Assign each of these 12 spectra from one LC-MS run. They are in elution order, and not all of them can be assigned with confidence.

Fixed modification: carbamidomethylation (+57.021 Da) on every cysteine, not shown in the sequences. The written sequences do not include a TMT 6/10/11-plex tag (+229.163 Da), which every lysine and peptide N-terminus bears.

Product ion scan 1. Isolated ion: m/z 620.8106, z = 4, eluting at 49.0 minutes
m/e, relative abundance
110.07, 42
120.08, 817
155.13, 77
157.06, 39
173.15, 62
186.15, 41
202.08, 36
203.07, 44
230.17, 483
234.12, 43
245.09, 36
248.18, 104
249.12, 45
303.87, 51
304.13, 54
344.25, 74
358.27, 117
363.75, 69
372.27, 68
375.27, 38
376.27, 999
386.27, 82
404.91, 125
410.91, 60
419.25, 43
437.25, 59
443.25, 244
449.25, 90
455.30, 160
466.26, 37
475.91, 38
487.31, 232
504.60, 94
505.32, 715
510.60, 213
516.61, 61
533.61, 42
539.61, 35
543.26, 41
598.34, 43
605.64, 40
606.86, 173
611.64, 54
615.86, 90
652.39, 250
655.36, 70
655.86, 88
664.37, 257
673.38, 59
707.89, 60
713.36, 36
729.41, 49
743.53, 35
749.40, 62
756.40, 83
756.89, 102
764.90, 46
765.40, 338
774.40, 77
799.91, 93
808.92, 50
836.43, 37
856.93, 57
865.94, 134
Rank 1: RKPS(ph)TSDDSDSNFEK [90%]; RKPSTS(ph)DDSDSNFEK [5%]
Too few site-determining ions to place the modification firmly.
Share of listed intensity explained: 64% | From protein: DNA topoisomerase 2-alpha (TOP2A, P11388) | Precursor neutral mass: 2479.213 Da
Ion assignments for the first candidate:
376.27 y(1)
505.32 y(2)
652.39 y(3)
386.27 b(1)
743.53 b(2)
372.27 b(2) 2+
713.36 b(8) 2+
475.91 b(8) 3+
543.26 b(10) 3+
487.31 y(2)-H2O
749.40 y(4)-NH3
836.43 y(5)-NH3
363.75 b(2)-NH3 2+
455.30 b(4)-H3PO4 2+
606.86 b(7)-H3PO4 2+
664.37 b(8)-H3PO4 2+
707.89 b(9)-H3PO4 2+
765.40 b(10)-H3PO4 2+
808.92 b(11)-H3PO4 2+
865.94 b(12)-H3PO4 2+
202.08 int(SN)
203.07 int(SD)
120.08 Imm-F
230.17 intact tag

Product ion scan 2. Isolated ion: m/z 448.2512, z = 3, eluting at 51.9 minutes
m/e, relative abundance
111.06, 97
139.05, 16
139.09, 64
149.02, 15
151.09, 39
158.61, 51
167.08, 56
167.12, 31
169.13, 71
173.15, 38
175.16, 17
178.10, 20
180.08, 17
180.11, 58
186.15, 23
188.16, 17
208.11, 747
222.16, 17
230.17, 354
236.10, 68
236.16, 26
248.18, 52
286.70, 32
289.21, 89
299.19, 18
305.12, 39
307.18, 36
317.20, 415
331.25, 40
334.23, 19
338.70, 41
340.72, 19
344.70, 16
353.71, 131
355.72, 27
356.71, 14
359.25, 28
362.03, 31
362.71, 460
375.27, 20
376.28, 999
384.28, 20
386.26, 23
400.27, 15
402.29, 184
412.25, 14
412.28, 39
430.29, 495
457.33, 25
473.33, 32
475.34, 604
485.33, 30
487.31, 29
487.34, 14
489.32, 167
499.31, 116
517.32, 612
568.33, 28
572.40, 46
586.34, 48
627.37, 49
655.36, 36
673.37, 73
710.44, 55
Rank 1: SLSSS(ph)PVK [85%]; SLSS(ph)SPVK [15%]
Too few site-determining ions to place the modification firmly.
Share of listed intensity explained: 61% | From protein: Cdc42 effector protein 4 (CDC42EP4, Q9H3Q1) | Precursor neutral mass: 1341.732 Da
Ion assignments for the first candidate:
376.28 y(1)
475.34 y(2)
572.40 y(3)
286.70 y(3) 2+
317.20 b(1)
430.29 b(2)
517.32 b(3)
359.25 y(1)-NH3
457.33 y(2)-H2O
412.28 b(2)-H2O
499.31 b(3)-H2O
586.34 b(4)-H2O
673.37 b(5)-H3PO4
289.21 a(1)
402.29 a(2)
489.32 a(3)
230.17 intact tag

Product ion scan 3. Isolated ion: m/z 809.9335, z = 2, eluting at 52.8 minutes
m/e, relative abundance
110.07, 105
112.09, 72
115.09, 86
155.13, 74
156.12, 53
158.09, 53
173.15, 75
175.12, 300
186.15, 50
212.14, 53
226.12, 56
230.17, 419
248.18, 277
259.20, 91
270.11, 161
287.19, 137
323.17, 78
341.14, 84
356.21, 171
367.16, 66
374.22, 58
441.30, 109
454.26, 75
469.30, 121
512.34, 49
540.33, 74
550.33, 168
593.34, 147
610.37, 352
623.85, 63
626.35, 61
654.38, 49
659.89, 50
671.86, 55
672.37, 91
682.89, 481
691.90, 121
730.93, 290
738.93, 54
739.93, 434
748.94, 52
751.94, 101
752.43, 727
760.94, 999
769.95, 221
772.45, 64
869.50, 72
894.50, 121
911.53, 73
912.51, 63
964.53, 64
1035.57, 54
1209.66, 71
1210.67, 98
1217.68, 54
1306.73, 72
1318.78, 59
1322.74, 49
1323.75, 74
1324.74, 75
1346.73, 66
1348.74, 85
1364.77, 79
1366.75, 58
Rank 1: GS(ph)LAGGTRPPQLR [99%]
Share of listed intensity explained: 38% | From protein: G-protein coupled receptor 39 (GPR39, O43194) | Precursor neutral mass: 1617.852 Da
Ion assignments:
175.12 y(1)
610.37 y(5)
287.19 b(1)
158.09 y(1)-NH3
593.34 y(5)-NH3
454.26 y(8)-NH3 2+
964.53 y(9)-NH3
1035.57 y(10)-NH3
356.21 b(2)-H3PO4
469.30 b(3)-H3PO4
540.33 b(4)-H3PO4
654.38 b(6)-H3PO4
911.53 b(8)-H3PO4
259.20 a(1)
760.94 parent-H3PO4 2+
323.17 int(PPQ)
112.09 Imm-R-NH3
230.17 intact tag

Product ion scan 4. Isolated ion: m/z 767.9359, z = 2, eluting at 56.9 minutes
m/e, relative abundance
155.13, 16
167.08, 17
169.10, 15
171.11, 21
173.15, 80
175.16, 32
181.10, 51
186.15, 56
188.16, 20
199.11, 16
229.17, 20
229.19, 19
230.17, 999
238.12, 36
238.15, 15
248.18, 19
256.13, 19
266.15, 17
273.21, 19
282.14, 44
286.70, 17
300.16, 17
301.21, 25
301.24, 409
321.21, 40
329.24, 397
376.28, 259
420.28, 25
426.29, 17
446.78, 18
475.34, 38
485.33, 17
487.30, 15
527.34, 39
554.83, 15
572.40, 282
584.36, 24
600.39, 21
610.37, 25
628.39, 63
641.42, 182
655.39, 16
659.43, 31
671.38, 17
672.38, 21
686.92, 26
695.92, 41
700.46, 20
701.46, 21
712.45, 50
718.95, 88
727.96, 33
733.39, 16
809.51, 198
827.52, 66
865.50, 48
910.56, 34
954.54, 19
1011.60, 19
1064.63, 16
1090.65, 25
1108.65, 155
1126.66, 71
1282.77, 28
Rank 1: VPTTPAS(ph)PVK [98%]
Share of listed intensity explained: 77% | From protein: Protein Jade-1 (JADE1, Q6IE81) | Precursor neutral mass: 1533.857 Da
Ion assignments:
376.28 y(1)
475.34 y(2)
572.40 y(3)
329.24 b(1)
426.29 b(2)
527.34 b(3)
628.39 b(4)
641.42 y(4)-H3PO4
712.45 y(5)-H3PO4
809.51 y(6)-H3PO4
910.56 y(7)-H3PO4
1011.60 y(8)-H3PO4
1108.65 y(9)-H3PO4
554.83 y(9)-H3PO4 2+
610.37 b(4)-H2O
865.50 b(7)-H3PO4
301.24 a(1)
600.39 a(4)
718.95 parent-H3PO4 2+
169.10 int(PA)
171.11 int(PT-CO)
181.10 int(PT-H2O)
199.11 int(PT)
282.14 int(PTT-H2O)
300.16 int(PTT)
230.17 intact tag

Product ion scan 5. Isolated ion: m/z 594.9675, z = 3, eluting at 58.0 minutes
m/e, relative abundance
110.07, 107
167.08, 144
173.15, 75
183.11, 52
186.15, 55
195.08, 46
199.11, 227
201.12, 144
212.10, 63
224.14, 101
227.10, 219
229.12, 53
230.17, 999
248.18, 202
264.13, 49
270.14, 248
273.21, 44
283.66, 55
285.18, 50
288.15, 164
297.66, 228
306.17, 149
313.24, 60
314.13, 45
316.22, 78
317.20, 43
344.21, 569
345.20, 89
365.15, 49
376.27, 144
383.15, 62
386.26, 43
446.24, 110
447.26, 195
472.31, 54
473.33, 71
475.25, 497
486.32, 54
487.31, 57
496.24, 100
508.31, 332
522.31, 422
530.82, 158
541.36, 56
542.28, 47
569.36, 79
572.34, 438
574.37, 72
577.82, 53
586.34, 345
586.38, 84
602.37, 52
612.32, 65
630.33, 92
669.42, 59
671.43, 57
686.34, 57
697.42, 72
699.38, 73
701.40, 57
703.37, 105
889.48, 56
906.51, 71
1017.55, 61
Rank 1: NMPNKQPESS(ph)L [80%]; NMPNKQPES(ph)SL [20%]
Too few site-determining ions to place the modification firmly.
From protein: Proton-coupled zinc antiporter SLC30A1 (SLC30A1, Q9Y6M5) | Precursor neutral mass: 1781.881 Da
Ion assignments for the first candidate:
344.21 b(1)
475.25 b(2)
686.34 b(4)
522.31 b(5) 2+
586.34 b(6) 2+
699.38 b(8) 2+
201.12 y(2)-H3PO4
288.15 y(3)-H3PO4
577.82 b(6)-NH3 2+
316.22 a(1)
447.26 a(2)
314.13 int(PES)
569.36 int(PNK)
697.42 int(PNKQ)
230.17 intact tag

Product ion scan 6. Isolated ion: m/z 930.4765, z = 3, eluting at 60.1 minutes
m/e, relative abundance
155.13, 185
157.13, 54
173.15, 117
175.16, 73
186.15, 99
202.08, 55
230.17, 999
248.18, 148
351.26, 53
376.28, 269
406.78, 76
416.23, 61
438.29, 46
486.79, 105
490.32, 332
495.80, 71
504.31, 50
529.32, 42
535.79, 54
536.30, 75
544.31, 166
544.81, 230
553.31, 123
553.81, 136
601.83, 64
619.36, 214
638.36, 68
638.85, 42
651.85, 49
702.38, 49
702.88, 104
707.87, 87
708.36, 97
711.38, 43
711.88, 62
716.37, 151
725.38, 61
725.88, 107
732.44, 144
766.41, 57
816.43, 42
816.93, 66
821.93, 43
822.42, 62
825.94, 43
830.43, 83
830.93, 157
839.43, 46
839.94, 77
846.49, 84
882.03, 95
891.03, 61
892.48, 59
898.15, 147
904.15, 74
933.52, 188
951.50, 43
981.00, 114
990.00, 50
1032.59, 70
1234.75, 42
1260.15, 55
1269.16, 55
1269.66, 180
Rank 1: KRCS(ph)DNTEVEVSNLENK [55%]; KRCSDNT(ph)EVEVSNLENK [45%]
Too few site-determining ions to place the modification firmly.
From protein: Anillin (ANLN, Q9NQW6) | Precursor neutral mass: 2788.408 Da
Ion assignments for the first candidate:
376.28 y(1)
490.32 y(2)
619.36 y(3)
732.44 y(4)
846.49 y(5)
933.52 y(6)
1032.59 y(7)
486.79 b(4)-H3PO4 2+
544.31 b(5)-H3PO4 2+
651.85 b(7)-H3PO4 2+
716.37 b(8)-H3PO4 2+
830.43 b(10)-H3PO4 2+
230.17 intact tag
830.93 b(10)-H3PO4 2+ isotope

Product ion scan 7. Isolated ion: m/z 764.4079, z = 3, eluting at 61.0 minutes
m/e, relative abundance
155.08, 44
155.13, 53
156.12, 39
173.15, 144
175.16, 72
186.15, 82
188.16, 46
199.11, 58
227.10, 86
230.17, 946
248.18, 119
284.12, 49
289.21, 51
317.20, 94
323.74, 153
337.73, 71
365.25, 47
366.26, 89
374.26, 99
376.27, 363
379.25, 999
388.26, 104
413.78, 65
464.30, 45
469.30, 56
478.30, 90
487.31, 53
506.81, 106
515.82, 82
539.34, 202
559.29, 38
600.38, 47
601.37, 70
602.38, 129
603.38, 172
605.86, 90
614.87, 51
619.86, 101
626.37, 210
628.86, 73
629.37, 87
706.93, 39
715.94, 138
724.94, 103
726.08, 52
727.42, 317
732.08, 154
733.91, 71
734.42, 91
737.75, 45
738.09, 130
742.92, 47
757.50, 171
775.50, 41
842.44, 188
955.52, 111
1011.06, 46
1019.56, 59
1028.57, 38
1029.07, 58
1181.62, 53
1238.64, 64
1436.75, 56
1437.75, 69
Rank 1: SKT(ph)PTGPELDTSYK [90%]; SKTPT(ph)GPELDTSYK [10%]
Too few site-determining ions to place the modification firmly.
Share of listed intensity explained: 60% | From protein: Nesprin-1 (SYNE1, Q8NF91) | Precursor neutral mass: 2290.202 Da
Ion assignments for the first candidate:
376.27 y(1)
539.34 y(2)
626.37 y(3)
727.42 y(4)
842.44 y(5)
955.52 y(6)
1181.62 y(8)
1238.64 y(9)
1436.75 y(11)
317.20 b(1)
337.73 b(2) 2+
757.50 b(3)-H3PO4
379.25 b(3)-H3PO4 2+
478.30 b(5)-H3PO4 2+
506.81 b(6)-H3PO4 2+
619.86 b(8)-H3PO4 2+
733.91 b(10)-H3PO4 2+
289.21 a(1)
155.08 int(GP)
199.11 int(PT)
227.10 int(PE)
284.12 int(GPE)
230.17 intact tag
734.42 b(10)-H3PO4 2+ isotope
1437.75 y(11) isotope

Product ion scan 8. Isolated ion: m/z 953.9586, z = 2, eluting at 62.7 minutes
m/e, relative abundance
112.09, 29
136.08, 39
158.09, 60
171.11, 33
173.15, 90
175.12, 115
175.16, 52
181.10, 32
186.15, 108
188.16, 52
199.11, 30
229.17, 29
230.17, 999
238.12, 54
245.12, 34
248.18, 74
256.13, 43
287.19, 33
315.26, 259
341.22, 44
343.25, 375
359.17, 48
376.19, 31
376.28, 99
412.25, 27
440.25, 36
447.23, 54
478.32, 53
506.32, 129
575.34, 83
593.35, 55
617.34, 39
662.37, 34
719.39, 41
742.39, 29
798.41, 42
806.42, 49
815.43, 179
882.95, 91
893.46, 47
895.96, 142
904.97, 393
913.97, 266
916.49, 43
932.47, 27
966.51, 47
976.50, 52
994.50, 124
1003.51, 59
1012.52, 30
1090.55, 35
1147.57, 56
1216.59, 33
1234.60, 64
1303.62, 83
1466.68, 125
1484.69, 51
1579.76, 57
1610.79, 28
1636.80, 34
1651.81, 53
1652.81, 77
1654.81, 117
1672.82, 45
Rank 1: LYSS(ph)GSSTPTGLAGGSR [60%]; LYS(ph)SGSSTPTGLAGGSR [35%]
Too few site-determining ions to place the modification firmly.
From protein: Signal-induced proliferation-associated 1-like protein 3 (SIPA1L3, O60292) | Precursor neutral mass: 1905.903 Da
Ion assignments for the first candidate:
175.12 y(1)
376.19 y(4)
447.23 y(5)
617.34 y(7)
815.43 y(9)
916.49 y(10)
1003.51 y(11)
1090.55 y(12)
1147.57 y(13)
343.25 b(1)
506.32 b(2)
593.35 b(3)
158.09 y(1)-NH3
245.12 y(2)-NH3
359.17 y(4)-NH3
798.41 y(9)-NH3
1216.59 y(14)-H3PO4
1303.62 y(15)-H3PO4
1466.68 y(16)-H3PO4
575.34 b(3)-H2O
662.37 b(4)-H3PO4
719.39 b(5)-H3PO4
806.42 b(6)-H3PO4
893.46 b(7)-H3PO4
994.50 b(8)-H3PO4
315.26 a(1)
478.32 a(2)
904.97 parent-H3PO4 2+
171.11 int(GL)
181.10 int(TP-H2O)
199.11 int(TP)
238.12 int(PTG-H2O)
256.13 int(PTG)
440.25 int(PTGLA)
112.09 Imm-R-NH3
136.08 Imm-Y
230.17 intact tag

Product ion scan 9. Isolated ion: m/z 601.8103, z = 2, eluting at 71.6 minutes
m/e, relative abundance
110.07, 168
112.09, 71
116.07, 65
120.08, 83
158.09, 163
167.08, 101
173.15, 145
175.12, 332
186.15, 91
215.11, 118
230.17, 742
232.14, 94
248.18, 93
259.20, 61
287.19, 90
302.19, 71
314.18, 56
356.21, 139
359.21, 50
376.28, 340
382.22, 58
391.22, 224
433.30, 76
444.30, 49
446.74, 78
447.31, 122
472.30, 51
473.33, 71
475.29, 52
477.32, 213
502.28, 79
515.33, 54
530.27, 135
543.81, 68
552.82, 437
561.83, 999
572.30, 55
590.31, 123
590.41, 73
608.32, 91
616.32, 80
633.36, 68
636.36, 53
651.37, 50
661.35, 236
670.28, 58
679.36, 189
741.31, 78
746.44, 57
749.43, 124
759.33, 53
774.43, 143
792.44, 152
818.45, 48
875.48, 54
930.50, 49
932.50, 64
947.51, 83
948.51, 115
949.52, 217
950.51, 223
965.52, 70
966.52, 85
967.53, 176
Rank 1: GS(ph)FSALVGR [99%]
Share of listed intensity explained: 38% | From protein: Cullin-4A (CUL4A, Q13619) | Precursor neutral mass: 1201.606 Da
Ion assignments:
175.12 y(1)
232.14 y(2)
515.33 y(5)
749.43 y(7)
287.19 b(1)
759.33 b(5)
158.09 y(1)-NH3
215.11 y(2)-NH3
314.18 y(3)-NH3
818.45 y(8)-H3PO4
356.21 b(2)-H3PO4
590.31 b(4)-H3PO4
670.28 b(4)-H2O
661.35 b(5)-H3PO4
741.31 b(5)-H2O
774.43 b(6)-H3PO4
259.20 a(1)
552.82 parent-H3PO4 2+
112.09 Imm-R-NH3
120.08 Imm-F
230.17 intact tag

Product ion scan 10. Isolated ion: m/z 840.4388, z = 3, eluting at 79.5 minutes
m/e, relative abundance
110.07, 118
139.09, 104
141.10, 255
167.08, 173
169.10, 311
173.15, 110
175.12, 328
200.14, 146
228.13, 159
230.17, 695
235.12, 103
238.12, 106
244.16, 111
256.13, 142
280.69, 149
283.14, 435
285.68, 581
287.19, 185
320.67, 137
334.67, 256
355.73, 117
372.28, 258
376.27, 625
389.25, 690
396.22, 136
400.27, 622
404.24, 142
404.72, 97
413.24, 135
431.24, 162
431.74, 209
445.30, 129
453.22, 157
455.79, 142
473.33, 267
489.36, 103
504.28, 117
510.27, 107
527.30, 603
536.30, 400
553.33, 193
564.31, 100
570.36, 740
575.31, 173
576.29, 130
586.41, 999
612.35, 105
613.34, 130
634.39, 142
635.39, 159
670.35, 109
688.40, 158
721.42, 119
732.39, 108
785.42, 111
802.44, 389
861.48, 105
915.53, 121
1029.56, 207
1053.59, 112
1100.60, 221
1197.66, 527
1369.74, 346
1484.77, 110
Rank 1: TRT(ph)PASINATPANINLADLTR [85%]
Share of listed intensity explained: 45% | From protein: Transcription elongation factor SPT6 (SUPT6H, Q7KZ85) | Precursor neutral mass: 2518.295 Da
Ion assignments:
175.12 y(1)
389.25 y(3)
504.28 y(4)
575.31 y(5)
688.40 y(6)
802.44 y(7)
915.53 y(8)
1029.56 y(9)
1100.60 y(10)
1197.66 y(11)
1369.74 y(13)
244.16 b(2) 2+
334.67 b(3) 2+
785.42 y(7)-NH3
570.36 b(3)-H3PO4
285.68 b(3)-H3PO4 2+
413.24 b(6)-H3PO4 2+
453.22 b(6)-H2O 2+
238.12 int(PAS-H2O)
256.13 int(PAS)
283.14 int(PAN)
396.22 int(PANI)
510.27 int(PANIN)
230.17 intact tag

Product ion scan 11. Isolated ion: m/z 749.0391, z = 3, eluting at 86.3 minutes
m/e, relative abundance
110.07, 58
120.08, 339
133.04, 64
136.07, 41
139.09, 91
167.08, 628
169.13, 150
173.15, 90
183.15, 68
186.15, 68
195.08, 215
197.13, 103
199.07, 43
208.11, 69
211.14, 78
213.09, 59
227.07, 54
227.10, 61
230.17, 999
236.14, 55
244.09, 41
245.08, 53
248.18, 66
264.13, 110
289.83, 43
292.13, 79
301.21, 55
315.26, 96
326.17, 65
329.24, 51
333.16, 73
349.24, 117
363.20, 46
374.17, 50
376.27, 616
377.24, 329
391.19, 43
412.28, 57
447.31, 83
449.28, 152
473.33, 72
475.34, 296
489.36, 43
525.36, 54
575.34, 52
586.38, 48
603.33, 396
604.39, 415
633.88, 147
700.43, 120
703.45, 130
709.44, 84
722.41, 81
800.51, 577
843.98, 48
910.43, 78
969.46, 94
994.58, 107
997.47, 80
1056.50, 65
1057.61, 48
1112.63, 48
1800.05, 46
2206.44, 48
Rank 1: FPEFCSS(ph)PSPPVEVK [65%]; FPEFCSSPS(ph)PPVEVK [30%]
Too few site-determining ions to place the modification firmly.
From protein: Integrator complex subunit 3 (INTS3, Q68E01) | Precursor neutral mass: 2244.095 Da
Ion assignments for the first candidate:
376.27 y(1)
475.34 y(2)
604.39 y(3)
703.45 y(4)
800.51 y(5)
449.28 y(6) 2+
377.24 b(1)
603.33 b(3)
910.43 b(5)
997.47 b(6)
586.38 y(3)-H2O
349.24 a(1)
575.34 a(3)
969.46 a(6)
169.13 int(PV-CO)
197.13 int(PV)
227.10 int(PE)
326.17 int(PVE)
374.17 int(PEF)
120.08 Imm-F
133.04 Imm-C(cam)
230.17 intact tag

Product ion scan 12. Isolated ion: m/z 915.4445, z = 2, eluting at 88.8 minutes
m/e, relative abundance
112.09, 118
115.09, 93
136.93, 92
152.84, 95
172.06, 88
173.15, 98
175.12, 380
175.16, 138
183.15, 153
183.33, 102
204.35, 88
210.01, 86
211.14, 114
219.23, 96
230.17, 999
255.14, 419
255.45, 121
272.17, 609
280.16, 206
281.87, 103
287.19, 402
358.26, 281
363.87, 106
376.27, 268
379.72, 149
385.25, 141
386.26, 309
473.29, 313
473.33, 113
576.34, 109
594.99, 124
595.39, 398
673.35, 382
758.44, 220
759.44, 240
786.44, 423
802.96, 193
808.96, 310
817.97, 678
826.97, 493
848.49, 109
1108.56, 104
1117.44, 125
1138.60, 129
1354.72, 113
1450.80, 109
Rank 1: GVSMS(ph)LPSS(ph)PLLPR [75%]; GVSMS(ph)LPS(ph)SPLLPR [20%]
Too few site-determining ions to place the modification firmly.
From protein: Protein TANC1 (TANC1, Q9C0D5) | Precursor neutral mass: 1828.874 Da
Ion assignments for the first candidate:
175.12 y(1)
272.17 y(2)
385.25 y(3)
595.39 y(5)
287.19 b(1)
386.26 b(2)
473.29 b(3)
255.14 y(2)-NH3
848.49 y(8)-H3PO4
673.35 b(5)-H3PO4
786.44 b(6)-H3PO4
358.26 a(2)
112.09 Imm-R-NH3
230.17 intact tag

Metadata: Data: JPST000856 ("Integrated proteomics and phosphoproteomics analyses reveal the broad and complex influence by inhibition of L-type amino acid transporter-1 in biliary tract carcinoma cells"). The sample analysed here came from Homo sapiens. Conditions of this sample: strain: HuCCT1; material: biliary tract cancer cells; extract: IMAC phosphopeptide enrichment. The peptides come from proteins digested with trypsin. Acquisition instrument: Q Exactive.